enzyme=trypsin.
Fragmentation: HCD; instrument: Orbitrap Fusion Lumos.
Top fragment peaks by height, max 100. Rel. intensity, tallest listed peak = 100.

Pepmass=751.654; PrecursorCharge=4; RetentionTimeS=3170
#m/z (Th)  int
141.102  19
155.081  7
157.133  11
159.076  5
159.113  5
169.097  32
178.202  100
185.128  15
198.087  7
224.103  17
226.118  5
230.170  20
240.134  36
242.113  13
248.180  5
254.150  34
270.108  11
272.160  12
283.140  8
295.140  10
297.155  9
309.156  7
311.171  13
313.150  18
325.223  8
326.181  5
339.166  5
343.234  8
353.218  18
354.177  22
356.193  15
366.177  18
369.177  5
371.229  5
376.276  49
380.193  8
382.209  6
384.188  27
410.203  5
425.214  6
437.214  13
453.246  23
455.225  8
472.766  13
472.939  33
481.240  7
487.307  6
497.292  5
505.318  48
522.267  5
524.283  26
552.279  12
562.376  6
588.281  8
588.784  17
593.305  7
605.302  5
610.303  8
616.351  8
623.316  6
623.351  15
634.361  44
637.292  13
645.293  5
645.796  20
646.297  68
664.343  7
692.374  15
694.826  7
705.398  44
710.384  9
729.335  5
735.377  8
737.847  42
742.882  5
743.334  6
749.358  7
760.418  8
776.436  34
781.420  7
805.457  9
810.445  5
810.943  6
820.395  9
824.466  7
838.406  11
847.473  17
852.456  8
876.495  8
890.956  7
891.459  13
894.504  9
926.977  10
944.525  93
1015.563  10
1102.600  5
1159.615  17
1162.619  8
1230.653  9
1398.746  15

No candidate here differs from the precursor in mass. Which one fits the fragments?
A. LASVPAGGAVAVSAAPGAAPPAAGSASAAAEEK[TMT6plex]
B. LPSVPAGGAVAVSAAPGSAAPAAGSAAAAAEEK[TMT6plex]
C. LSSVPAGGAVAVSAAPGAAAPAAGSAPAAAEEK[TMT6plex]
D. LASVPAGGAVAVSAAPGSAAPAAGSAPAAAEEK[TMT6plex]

The answer is LASVPAGGAVAVSAAPGSAAPAAGSAPAAAEEK[TMT6plex], option D. Matching b and y ions: 12 for A, 6 for B, 13 for C and 19 for D.

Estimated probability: 99%
Matched peaks:
- 157.13: a2
- 185.13: b2
- 224.10: internal PGS-H2O
- 226.12: internal PAG
- 230.17: cleaved tag
- 240.13: internal AAP
- 242.11: internal PGS
- 254.15: b3-H2O
- 272.16: b3
- 283.14: internal PAGG
- 297.16: internal AAPG
- 311.17: internal AAPA
- 313.15: internal APGS
- 343.23: a4
- 353.22: b4-H2O
- 354.18: internal PAGGA
- 371.23: b4
- 376.28: y1
- 384.19: internal PGSAA
- 453.25: internal PAGGAV
- 455.23: internal PAAGSA
- 472.77: y7++
- 481.24: internal PGSAAP
- 487.31: y2-H2O
- 505.32: y2
- 616.35: y3-H2O
- 634.36: y3
- 705.40: y4
- 776.44: y5
- 805.46: b10-H2O
- 847.47: y6
- 876.50: b11-H2O
- 891.46: y18++
- 894.50: b11
- 926.98: y19++
- 944.53: y7
- 1015.56: y8
- 1102.60: y9
- 1159.62: y10
- 1230.65: y11
- 1398.75: y13